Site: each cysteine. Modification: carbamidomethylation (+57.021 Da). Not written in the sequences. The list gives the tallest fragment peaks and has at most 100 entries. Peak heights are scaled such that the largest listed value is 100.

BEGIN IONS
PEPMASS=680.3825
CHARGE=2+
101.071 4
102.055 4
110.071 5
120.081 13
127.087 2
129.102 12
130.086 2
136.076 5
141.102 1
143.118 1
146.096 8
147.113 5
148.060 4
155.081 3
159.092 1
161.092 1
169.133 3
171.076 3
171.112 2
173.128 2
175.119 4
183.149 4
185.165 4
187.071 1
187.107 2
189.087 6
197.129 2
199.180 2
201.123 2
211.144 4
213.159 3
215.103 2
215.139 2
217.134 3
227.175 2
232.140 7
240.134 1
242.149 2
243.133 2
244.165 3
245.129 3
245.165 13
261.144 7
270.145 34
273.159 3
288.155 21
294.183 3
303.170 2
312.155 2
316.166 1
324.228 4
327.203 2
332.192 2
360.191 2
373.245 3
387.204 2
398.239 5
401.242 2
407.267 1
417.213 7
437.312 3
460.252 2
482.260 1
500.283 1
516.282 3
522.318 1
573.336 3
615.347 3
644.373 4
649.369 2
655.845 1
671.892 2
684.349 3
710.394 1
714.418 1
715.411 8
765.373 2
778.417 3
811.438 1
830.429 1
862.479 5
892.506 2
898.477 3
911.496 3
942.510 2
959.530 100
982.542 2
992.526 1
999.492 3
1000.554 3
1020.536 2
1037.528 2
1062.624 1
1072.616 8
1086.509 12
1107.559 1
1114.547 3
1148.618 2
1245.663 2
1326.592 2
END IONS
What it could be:
* TSVIPFAAIIDGR - about even, 50%
* TSVIPFAAILDGR - about even, 50%
I/L variants: identical fragment masses.
Precursor neutral mass: 1358.750 Da
Peak labels (first sequence):
| m/z | ion |
|---|---|
| 120.081 | immonium F |
| 161.092 | a2 |
| 171.076 | b2-H2O |
| 175.119 | y1 |
| 183.149 | internal-IP-CO |
| 185.165 | internal-VI-CO |
| 187.107 | internal-SV |
| 189.087 | b2 |
| 199.180 | internal-II-CO |
| 211.144 | internal-IP |
| 213.159 | internal-VI |
| 217.134 | internal-PF-CO |
| 227.175 | internal-II |
| 232.140 | y2 |
| 245.129 | internal-PF |
| 270.145 | b3-H2O |
| 288.155 | b3 |
| 316.166 | internal-PFA |
| 373.245 | a4 |
| 387.204 | internal-PFAA |
| 401.242 | b4 |
| 460.252 | y4 |
| 573.336 | y5 |
| 644.373 | y6 |
| 715.411 | y7 |
| 862.479 | y8 |
| 942.510 | y9-NH3 |
| 959.530 | y9 |
| 1072.616 | y10 |

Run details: Sample from Nicotiana benthamiana. Formaldehyde-fixed leaves; FANS then FAPS of CoilinA-GFP particles, ultracentrifugation; or TurboID biotin labelling with streptavidin enrichment. SDS-PAGE in-gel digestion, C18 StageTips; nanoLC-MS/MS on Exploris 480 (top20 HCD) or Q Exactive HF (top7). Recorded for this sample: material: leaf nuclear fractions and isolated Cajal bodies; extract: fluorescence-activated sorted nuclei and particles, crosslink reversed; method: label-free, Orbitrap Exploris 480, top20 HCD; pooled peak list. Digestion protease: trypsin. Fragments with a clear isotope pattern were recalculated as singly charged ions.